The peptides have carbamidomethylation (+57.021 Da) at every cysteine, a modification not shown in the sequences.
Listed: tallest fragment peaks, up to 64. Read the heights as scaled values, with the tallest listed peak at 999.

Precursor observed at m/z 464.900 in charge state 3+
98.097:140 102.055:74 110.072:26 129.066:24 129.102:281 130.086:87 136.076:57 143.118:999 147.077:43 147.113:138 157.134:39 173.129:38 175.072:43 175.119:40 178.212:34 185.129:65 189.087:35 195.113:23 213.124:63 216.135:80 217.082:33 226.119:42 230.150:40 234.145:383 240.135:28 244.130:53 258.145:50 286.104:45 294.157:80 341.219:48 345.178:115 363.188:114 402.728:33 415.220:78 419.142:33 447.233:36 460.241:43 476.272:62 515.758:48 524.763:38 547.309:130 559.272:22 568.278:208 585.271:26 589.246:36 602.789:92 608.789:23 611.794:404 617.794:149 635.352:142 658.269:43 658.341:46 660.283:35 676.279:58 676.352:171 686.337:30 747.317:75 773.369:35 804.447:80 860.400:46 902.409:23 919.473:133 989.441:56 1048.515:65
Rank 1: no reliable match
Measured neutral mass: 1391.678 Da

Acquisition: Sample origin: Borreliella burgdorferi. Sample details: run type: fraction series; strain: B31-5A4; extract: total proteome, high pH reversed-phase fractionation; fraction: fraction 5.